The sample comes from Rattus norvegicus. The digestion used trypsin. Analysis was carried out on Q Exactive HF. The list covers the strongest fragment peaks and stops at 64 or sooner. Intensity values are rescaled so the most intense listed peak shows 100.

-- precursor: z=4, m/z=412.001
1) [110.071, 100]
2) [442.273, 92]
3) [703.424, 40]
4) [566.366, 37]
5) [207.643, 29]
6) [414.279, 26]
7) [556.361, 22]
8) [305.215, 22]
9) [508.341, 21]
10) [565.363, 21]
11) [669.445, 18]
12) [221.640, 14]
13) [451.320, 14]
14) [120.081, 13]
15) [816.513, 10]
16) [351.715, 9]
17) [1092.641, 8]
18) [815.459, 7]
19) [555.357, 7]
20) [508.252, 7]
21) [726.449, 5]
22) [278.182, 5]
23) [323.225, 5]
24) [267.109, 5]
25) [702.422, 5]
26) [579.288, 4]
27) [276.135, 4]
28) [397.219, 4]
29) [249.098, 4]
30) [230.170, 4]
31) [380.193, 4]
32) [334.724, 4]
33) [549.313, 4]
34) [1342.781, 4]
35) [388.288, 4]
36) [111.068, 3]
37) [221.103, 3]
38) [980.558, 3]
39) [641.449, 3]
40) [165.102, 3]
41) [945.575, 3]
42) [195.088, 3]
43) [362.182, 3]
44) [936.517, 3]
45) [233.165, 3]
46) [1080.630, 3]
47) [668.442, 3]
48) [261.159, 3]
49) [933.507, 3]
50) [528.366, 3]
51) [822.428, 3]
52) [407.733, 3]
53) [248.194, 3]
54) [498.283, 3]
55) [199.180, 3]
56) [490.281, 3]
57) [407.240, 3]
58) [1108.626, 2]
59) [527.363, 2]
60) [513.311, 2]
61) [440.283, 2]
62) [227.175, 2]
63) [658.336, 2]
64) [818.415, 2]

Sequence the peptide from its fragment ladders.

Precursor at m/z 412.001 and 4+, hence neutral mass 1643.975 Da.

y series, read from the C-terminus, starting from water plus a proton (19.018):
y1 451.320: +432.302 = K(+304.21)
y2 508.341: +57.021 = G
y3 565.363: +57.022 = G
y4 702.422: +137.059 = H
From the last y ion up to MH+: 942.56 = an unassigned stretch

Beginning at a proton (1.007), read the b ions from the N-terminus:
b1 442.273: +441.266 = H with the terminal +304.21
b2 555.357: +113.084 = L/I
b3 668.442: +113.085 = L/I
b? 1080.630: +412.188 = an unassigned stretch
Taking water and the last b ion from MH+ leaves 546.34 = possibly K(+304.21) + N

Across the two ladders, b 668.442 to the complement of y 702.422: 275.13 = possibly F + Q

Reading, N- to C-terminus: (+304.21)-HLL[gap 275.13]HGGK(+304.21) (unresolved stretches are given as masses). Each L may be isoleucine.

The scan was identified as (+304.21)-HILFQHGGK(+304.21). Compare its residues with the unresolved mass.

Gap 275.13 -> FQ (275.127)
Its calculated mass is 1643.976 Da, and the precursor gives 1643.975.

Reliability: high, 99%
Ion assignments: 110.071 immonium H, 120.081 immonium F, 195.088 int(HG), 199.180 int(IL-CO), 221.640 b1²⁺, 227.175 int(IL), 233.165 int(LF-CO), 261.159 int(LF), 276.135 int(FQ), 278.182 b2²⁺, 305.215 intact tag, 334.724 b3²⁺, 351.715 y4²⁺, 414.279 a1, 442.273 b1, 451.320 y1, 508.341 y2, 527.363 a2, 555.357 b2, 565.363 y3, 668.442 b3, 702.422 y4, 1080.630 b6